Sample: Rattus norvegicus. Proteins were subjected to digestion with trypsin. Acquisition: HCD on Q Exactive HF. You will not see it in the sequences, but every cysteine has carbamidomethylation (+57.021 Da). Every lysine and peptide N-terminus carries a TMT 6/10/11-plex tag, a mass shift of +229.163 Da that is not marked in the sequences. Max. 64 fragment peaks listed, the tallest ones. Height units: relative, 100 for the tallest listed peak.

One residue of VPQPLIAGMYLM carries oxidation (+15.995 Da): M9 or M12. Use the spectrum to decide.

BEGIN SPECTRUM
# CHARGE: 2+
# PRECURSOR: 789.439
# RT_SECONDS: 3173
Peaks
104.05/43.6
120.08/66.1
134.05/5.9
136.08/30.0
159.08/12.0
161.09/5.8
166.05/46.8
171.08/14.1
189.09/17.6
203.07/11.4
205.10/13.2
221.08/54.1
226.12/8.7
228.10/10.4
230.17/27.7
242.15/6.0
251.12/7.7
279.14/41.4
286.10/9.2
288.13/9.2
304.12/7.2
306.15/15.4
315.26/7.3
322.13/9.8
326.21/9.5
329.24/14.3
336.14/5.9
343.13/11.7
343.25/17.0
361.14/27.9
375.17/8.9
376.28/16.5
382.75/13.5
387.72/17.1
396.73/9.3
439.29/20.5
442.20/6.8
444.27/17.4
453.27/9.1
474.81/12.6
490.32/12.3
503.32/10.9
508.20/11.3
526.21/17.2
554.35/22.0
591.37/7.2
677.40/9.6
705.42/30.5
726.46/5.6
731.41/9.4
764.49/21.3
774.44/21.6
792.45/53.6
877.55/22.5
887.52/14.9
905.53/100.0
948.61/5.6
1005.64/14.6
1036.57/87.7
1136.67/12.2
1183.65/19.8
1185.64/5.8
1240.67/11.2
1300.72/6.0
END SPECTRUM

Supporting ion data: y1 at 166.05, y2 at 279.14 and b9 at 1136.67. Fit: M12, not M9. M12 carries the modification: VPQPLIAGMYLM(+15.99).

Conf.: high, 99%
Assignments: 166.05 y1, 279.14 y2, 442.20 y3, 329.24 b1, 554.35 b3, 764.49 b5, 948.61 b7, 1005.64 b8, 1136.67 b9, 1185.64 y11-64, 242.15 IAG internal, 104.05 immonium M, 136.08 immonium Y, 230.17 intact tag